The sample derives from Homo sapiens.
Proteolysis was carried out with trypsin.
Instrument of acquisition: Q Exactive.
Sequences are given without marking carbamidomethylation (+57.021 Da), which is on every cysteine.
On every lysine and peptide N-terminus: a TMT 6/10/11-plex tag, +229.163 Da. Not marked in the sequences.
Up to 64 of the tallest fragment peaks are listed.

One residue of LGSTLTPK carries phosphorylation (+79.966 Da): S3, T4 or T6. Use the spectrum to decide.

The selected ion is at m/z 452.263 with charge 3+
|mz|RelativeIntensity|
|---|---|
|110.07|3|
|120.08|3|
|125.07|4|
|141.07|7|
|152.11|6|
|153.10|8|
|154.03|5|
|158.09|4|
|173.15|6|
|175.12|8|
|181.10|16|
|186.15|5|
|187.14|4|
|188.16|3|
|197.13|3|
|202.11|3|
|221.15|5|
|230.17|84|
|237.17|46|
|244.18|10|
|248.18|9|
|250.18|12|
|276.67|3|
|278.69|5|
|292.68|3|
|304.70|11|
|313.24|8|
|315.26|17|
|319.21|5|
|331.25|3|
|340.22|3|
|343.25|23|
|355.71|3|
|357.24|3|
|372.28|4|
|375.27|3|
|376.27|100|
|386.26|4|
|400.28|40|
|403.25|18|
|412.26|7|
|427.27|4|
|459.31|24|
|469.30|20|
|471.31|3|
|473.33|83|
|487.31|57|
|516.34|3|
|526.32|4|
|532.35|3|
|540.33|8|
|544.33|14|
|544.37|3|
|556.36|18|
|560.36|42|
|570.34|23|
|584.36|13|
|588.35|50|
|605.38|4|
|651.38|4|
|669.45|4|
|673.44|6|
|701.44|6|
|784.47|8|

The observation of b4+ at 588.35 and b5+ at 701.44 is consistent with T6 and inconsistent with T4. The assignment to T6 agrees with b3+ at 487.31, b4+ at 588.35 and b5+ at 701.44, while the assignment to S3 does not. The peptide is LGSTLT[+79.9663]PK, with the modification on T6.

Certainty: very high
Interpreted peaks: y1+ (376.27); y2+ (473.33); y2++ (237.17); b1+ (343.25); b2+ (400.28); b3+ (487.31); b4+ (588.35); b5+ (701.44); y3-H3PO4+ (556.36); y3-H3PO4++ (278.69); y4-H3PO4+ (669.45); b3-H2O+ (469.30); b4-H2O+ (570.34); b6-H3PO4+ (784.47); a1+ (315.26); a2+ (372.28); a3+ (459.31); a4+ (560.36); a5+ (673.44); cleaved tag (230.17)